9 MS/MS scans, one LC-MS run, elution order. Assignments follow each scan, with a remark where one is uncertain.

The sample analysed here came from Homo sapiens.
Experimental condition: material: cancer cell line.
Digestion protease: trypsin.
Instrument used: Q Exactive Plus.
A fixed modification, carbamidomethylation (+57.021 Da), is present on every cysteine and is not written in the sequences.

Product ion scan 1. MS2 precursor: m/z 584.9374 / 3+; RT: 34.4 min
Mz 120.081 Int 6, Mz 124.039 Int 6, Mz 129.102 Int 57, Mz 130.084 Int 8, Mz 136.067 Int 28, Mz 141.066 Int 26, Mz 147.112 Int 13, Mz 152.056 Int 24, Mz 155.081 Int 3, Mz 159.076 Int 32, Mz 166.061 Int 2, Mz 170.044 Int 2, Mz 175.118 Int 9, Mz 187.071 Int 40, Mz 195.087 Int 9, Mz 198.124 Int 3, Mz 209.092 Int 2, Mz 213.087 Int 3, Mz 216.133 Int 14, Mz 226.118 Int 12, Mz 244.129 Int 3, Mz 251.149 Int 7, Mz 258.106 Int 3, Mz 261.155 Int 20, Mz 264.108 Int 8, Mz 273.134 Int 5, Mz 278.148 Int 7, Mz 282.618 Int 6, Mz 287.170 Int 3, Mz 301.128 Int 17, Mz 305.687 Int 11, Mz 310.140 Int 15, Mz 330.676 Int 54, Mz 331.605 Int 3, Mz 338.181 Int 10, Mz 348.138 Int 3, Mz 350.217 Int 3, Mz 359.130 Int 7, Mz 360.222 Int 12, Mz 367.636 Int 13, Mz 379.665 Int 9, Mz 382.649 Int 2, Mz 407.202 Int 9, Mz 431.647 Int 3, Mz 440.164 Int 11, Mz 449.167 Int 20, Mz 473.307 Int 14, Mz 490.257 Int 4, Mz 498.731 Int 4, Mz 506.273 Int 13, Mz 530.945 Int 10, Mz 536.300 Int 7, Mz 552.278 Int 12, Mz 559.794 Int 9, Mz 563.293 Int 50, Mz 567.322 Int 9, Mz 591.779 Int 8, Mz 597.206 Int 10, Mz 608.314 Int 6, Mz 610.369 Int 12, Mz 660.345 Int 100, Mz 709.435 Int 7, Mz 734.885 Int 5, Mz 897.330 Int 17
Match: GEAS[+79.9663]KSQEM[+15.9949]VHLVNK
Match probability: 55%
Competing matches: GEASKS[+79.9663]QEM[+15.9949]VHLVNK (confidence 45%)
Taxon: Homo sapiens
Neutral mass: 1751.790 Da
Fragment matches (first sequence): 147.112 y1, 261.155 y2, 360.222 y3, 473.307 y4, 610.369 y5, 305.687 y5²⁺, 709.435 y6, 187.071 b2, 258.106 b3, 897.330 b8, 449.167 b8²⁺, 129.102 y1-H2O, 244.129 y2-NH3, 734.885 y13-H3PO4²⁺, 440.164 b8-H2O²⁺, 159.076 a2, 552.278 precursor-H3PO4³⁺, 350.217 int(VHL)

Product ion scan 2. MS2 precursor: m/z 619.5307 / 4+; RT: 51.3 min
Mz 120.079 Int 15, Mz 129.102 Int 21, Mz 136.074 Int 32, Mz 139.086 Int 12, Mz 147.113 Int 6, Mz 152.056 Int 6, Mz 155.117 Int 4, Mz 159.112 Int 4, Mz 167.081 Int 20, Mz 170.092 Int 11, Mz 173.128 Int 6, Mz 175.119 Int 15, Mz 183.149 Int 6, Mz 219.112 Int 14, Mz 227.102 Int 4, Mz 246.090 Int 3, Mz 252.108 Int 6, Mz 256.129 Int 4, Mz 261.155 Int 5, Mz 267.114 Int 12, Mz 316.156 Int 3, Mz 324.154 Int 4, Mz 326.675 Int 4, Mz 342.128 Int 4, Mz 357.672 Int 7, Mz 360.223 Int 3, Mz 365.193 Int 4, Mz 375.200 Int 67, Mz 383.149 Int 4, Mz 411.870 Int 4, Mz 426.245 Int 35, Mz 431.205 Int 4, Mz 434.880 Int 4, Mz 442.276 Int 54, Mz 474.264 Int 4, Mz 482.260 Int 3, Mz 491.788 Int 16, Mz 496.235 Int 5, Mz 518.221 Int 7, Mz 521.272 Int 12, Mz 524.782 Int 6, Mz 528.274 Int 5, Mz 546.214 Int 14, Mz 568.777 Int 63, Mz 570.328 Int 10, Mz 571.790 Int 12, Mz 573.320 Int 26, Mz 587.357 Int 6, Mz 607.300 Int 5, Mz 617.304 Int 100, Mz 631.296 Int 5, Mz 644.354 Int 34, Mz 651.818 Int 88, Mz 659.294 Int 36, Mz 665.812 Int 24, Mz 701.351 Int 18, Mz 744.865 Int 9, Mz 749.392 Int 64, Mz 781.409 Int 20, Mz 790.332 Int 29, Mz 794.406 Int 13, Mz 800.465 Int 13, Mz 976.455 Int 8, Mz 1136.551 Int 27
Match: YMNHIMVSVS[+79.9663]PPEEHAMPIGR
Match probability: 98%
Modifications: phosphorylation on S10
Formula: C104H164N29O33PS3
Precursor mass error: -0.4 ppm
Taxon: Homo sapiens
Neutral mass: 2474.094 Da
Cleavage: one end was not made by the enzyme
Fragment matches: 175.119 y1, 442.276 y4, 573.320 y5, 644.354 y6, 781.409 y7, 1136.551 y10, 568.777 y10²⁺, 617.304 y11²⁺, 411.870 y11³⁺, 546.214 b4, 659.294 b5, 790.332 b6, 976.455 b8, 651.818 y12-H3PO4²⁺, 701.351 y13-H3PO4²⁺, 744.865 y14-H3PO4²⁺, 794.406 y15-H3PO4²⁺, 267.114 a2, 518.221 a4, 631.296 a5, 227.102 int(PE), 246.090 int(MN), 252.108 int(NH), 324.154 int(PPE), 365.193 int(NHI), 383.149 int(MNH), 496.235 int(MNHI), 136.074 imm(Y)

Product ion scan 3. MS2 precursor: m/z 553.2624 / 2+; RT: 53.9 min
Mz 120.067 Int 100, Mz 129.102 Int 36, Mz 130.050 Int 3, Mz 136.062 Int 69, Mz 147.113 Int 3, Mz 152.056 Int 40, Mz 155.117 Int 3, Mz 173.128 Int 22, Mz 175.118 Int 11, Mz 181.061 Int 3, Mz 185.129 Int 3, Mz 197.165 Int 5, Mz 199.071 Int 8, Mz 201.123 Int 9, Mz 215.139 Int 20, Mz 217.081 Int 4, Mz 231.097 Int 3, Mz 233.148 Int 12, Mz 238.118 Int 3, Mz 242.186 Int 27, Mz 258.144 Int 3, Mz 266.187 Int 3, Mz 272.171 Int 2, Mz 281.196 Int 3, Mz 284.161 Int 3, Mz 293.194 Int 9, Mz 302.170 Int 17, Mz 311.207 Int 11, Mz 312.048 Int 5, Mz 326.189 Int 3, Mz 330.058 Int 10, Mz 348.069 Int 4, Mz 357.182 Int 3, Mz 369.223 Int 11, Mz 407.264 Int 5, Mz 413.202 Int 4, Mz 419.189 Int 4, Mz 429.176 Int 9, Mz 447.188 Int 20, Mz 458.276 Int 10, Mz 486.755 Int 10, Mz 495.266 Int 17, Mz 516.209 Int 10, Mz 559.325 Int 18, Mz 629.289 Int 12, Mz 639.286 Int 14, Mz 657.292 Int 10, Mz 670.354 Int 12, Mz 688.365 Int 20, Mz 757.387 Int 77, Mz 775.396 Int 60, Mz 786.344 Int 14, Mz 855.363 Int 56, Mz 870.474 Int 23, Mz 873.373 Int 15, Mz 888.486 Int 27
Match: KLS[+79.9663]FTESLT
Match probability: 98%
Modifications: phosphorylation on S3
Formula: C46H77N10O19P
Precursor mass error: -0.1 ppm
Taxon: Homo sapiens
Neutral mass: 1104.510 Da
Cleavage: one end was not made by the enzyme
Fragment matches: 120.067 y1, 233.148 y2, 242.186 b2, 657.292 b5, 786.344 b6, 873.373 b7, 215.139 y2-H2O, 302.170 y3-H2O, 311.207 b3-H3PO4, 458.276 b4-H3PO4, 559.325 b5-H3PO4, 639.286 b5-H2O, 688.365 b6-H3PO4, 775.396 b7-H3PO4, 855.363 b7-H2O, 888.486 b8-H3PO4, 173.128 int(SL-CO), 199.071 int(ES-H2O), 201.123 int(SL), 217.081 int(ES), 231.097 int(TE)

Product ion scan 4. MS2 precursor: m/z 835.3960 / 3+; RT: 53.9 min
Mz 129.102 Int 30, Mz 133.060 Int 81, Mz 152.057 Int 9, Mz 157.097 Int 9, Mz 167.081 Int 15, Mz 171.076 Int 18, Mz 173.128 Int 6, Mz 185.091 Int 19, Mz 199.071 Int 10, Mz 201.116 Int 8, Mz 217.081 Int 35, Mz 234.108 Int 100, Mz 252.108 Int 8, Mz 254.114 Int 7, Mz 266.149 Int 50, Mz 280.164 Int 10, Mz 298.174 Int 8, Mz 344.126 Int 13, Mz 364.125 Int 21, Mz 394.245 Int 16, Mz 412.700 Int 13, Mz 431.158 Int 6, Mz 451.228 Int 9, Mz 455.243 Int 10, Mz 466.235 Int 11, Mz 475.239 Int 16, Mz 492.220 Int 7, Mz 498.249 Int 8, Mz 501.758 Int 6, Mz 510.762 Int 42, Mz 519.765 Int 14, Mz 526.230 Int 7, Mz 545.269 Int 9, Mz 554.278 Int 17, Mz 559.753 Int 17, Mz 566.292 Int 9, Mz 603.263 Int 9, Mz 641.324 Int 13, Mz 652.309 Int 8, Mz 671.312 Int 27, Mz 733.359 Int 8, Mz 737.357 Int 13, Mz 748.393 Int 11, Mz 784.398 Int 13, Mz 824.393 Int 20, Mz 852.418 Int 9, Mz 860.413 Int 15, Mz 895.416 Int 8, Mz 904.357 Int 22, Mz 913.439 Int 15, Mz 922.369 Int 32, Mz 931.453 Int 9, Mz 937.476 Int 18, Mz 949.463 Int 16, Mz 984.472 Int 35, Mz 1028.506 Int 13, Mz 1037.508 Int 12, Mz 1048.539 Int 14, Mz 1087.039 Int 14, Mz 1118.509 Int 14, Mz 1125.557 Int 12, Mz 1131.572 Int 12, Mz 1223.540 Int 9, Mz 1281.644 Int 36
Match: S[+79.9663]PVKPMDSITSPSIAELHNSVTN
Match probability: 99%
Modifications: phosphorylation on S1
Formula: C103H171N28O40PS
Precursor mass error: -0.2 ppm
Taxon: Homo sapiens
Neutral mass: 2503.166 Da
Cleavage: one end was not made by the enzyme
Fragment matches: 133.060 y1, 234.108 y2, 671.312 y6, 784.398 y7, 913.439 y8, 984.472 y9, 1281.644 y12, 641.324 y12²⁺, 364.125 b3, 492.220 b4, 922.369 b8, 1223.540 b11, 217.081 y2-NH3, 895.416 y8-H2O, 949.463 y18-H2O²⁺, 167.081 b2-H3PO4, 266.149 b3-H3PO4, 394.245 b4-H3PO4, 737.357 b7-H3PO4, 824.393 b8-H3PO4, 904.357 b8-H2O, 412.700 b8-H3PO4²⁺, 937.476 b9-H3PO4, 1118.509 b10-H2O, 519.765 b10-H3PO4²⁺, 559.753 b10-H2O²⁺, 1125.557 b11-H3PO4, 603.263 b11-H2O²⁺, 1037.508 b20-H3PO4²⁺, 1087.039 b21-H3PO4²⁺, 157.097 int(SP-CO), 185.091 int(SP), 252.108 int(HN), 280.164 int(PSI-H2O), 298.174 int(PSI), 344.126 int(PMD), 431.158 int(PMDS), 451.228 int(AELH)

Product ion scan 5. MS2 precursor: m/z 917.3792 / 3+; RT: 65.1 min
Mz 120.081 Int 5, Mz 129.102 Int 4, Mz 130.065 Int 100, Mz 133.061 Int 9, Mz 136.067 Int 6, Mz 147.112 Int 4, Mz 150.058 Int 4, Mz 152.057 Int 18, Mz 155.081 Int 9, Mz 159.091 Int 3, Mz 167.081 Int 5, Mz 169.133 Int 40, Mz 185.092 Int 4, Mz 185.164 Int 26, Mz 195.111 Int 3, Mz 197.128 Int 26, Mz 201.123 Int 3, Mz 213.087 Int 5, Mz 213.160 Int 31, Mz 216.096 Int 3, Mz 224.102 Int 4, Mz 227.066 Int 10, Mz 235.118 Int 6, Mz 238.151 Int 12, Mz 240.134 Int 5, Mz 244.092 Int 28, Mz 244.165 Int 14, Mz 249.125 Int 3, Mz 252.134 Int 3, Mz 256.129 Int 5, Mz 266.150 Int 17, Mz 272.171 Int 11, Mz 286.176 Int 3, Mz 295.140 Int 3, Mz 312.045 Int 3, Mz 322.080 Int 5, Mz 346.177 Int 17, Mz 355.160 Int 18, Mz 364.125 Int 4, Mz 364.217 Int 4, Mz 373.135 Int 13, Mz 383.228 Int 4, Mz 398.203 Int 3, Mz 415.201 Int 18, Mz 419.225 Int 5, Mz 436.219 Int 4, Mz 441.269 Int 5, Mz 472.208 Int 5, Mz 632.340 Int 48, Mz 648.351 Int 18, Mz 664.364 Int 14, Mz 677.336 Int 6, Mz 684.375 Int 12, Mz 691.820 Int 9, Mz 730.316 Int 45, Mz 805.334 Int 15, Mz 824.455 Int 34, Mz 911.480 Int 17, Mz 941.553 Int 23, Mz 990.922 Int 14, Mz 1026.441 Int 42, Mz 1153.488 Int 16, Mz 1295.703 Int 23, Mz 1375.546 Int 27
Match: DQEPDVHYDFEPHVSANAWS[+79.9663]PVM
Match probability: 90%
Modifications: phosphorylation on S20
Formula: C119H165N30O42PS
Precursor mass error: +0.1 ppm
Taxon: Homo sapiens
Neutral mass: 2749.116 Da
Cleavage: one end was not made by the enzyme
Fragment matches: 150.058 y1, 249.125 y2, 346.177 y3, 244.092 b2, 373.135 b3, 1375.546 b11, 805.334 b13²⁺, 990.922 b17²⁺, 1026.441 b18²⁺, 415.201 y4-H3PO4, 227.066 b2-NH3, 216.096 a2, 355.160 int(QEP), 364.125 int(S[+79.9663]PV), 120.081 imm(F), 159.091 imm(W)

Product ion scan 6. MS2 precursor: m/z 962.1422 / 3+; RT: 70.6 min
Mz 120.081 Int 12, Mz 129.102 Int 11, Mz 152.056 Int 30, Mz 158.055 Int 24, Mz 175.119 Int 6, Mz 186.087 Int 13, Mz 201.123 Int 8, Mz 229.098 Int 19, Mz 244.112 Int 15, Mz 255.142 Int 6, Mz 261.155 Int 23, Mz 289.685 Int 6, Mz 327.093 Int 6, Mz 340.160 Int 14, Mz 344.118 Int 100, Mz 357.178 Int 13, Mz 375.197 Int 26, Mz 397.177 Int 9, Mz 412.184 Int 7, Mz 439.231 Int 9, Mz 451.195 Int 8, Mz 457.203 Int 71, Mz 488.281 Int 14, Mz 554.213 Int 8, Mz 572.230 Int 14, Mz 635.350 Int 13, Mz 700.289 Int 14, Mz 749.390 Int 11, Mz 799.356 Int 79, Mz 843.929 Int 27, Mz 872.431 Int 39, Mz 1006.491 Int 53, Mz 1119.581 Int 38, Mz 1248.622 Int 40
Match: [+43.0058]-NADIDQVASLAGPGGQVEIEQNFLNNK
Match probability: 90%
Modifications: carbamylation on the N-terminus
Formula: C122H194N36O45
Precursor mass error: +1.7 ppm
Taxon: Homo sapiens
Neutral mass: 2883.405 Da
Fragment matches: 261.155 y2, 375.197 y3, 488.281 y4, 635.350 y5, 749.390 y6, 439.231 y7²⁺, 1006.491 y8, 1119.581 y9, 1248.622 y10, 843.929 y15²⁺, 872.431 y16²⁺, 158.055 b1, 344.118 b3, 457.203 b4, 572.230 b5, 700.289 b6, 799.356 b7, 129.102 y1-H2O, 327.093 b3-NH3, 554.213 b5-H2O, 186.087 int(GQ), 201.123 int(SL), 340.160 int(PGGQ), 357.178 int(IDQ), 120.081 imm(F)

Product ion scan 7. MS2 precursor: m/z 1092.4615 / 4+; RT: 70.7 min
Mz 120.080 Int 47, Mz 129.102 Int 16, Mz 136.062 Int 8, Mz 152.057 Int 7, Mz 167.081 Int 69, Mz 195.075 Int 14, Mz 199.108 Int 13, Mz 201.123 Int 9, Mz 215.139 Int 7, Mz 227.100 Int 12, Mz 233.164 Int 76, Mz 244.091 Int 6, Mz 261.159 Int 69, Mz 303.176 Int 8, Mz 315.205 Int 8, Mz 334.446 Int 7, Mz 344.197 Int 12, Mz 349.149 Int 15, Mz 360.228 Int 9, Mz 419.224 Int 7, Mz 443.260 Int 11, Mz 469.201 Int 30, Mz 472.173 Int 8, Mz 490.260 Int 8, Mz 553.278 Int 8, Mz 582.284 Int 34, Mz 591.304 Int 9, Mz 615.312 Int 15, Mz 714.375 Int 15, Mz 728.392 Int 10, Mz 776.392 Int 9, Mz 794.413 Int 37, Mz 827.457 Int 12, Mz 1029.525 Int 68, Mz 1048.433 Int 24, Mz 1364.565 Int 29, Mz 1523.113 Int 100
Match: FIVT[+79.9663]LDGVPS[+79.9663]PPGYMSDQEEDMCFEGM[+15.9949]KPVNQTAASNK at M+1
Match probability: 15%
Competing matches: FIVT[+79.9663]LDGVPS[+79.9663]PPGYMSDQEEDM[+15.9949]CFEGMKPVNQTAASNK at M+1 (confidence 10%); FIVTLDGVPS[+79.9663]PPGYM[+15.9949]S[+79.9663]DQEEDMCFEGMKPVNQTAASNK at M+1 (confidence 10%); FIVT[+79.9663]LDGVPS[+79.9663]PPGYM[+15.9949]SDQEEDMCFEGMKPVNQTAASNK at M+1 (confidence 10%); other (confidence 55%)
Neutral mass: 4365.817 Da (M+1 peak)
Fragment matches (first sequence): 419.224 y4, 490.260 y5, 591.304 y6, 1029.525 y10, 261.159 b2, 360.228 b3, 129.102 y1-H2O, 443.260 b4-H3PO4, 728.392 b7-H3PO4, 827.457 b8-H3PO4, 233.164 a2, 120.080 imm(F)

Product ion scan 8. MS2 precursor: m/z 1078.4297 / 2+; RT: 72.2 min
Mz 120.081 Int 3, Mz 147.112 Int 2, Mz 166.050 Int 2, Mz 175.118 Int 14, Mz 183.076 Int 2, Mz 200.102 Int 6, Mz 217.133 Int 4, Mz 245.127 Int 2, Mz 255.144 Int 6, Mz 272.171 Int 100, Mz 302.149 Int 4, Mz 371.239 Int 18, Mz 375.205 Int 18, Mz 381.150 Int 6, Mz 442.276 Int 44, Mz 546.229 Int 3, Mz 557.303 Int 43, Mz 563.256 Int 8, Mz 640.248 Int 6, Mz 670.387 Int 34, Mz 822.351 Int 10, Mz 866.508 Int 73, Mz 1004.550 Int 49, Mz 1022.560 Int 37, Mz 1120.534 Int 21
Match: AGMS[+79.9663]S[+79.9663]NQSISS[+79.9663]PVLDAVPR
Match probability: 45%
Competing matches: AGMS[+79.9663]SNQS[+79.9663]ISS[+79.9663]PVLDAVPR (confidence 25%); AGMSS[+79.9663]NQS[+79.9663]ISS[+79.9663]PVLDAVPR (confidence 20%); other (confidence 10%)
Taxon: Homo sapiens
Neutral mass: 2154.845 Da
Fragment matches (first sequence): 175.118 y1, 272.171 y2, 371.239 y3, 442.276 y4, 557.303 y5, 670.387 y6, 866.508 y8, 1120.534 y10, 255.144 y2-NH3, 1022.560 y10-H3PO4

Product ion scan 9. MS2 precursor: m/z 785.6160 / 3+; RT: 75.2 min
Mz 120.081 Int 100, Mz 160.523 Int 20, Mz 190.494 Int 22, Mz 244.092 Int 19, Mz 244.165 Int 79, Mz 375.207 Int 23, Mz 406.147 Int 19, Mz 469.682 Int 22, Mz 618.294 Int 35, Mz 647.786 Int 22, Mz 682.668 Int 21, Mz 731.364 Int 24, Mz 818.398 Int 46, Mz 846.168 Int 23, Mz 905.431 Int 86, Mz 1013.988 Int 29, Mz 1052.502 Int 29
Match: S[+79.9663]VAS[+79.9663]NQS[+79.9663]EMEFSSLQDMPK
Match probability: 80%
Competing matches: other (confidence 20%)
Neutral mass: 2353.826 Da
Fragment matches: 244.165 y2, 375.207 y3, 618.294 y5, 731.364 y6, 818.398 y7, 905.431 y8, 1052.502 y9, 647.786 y11-H2O²⁺, 244.092 int(QD), 120.081 imm(F)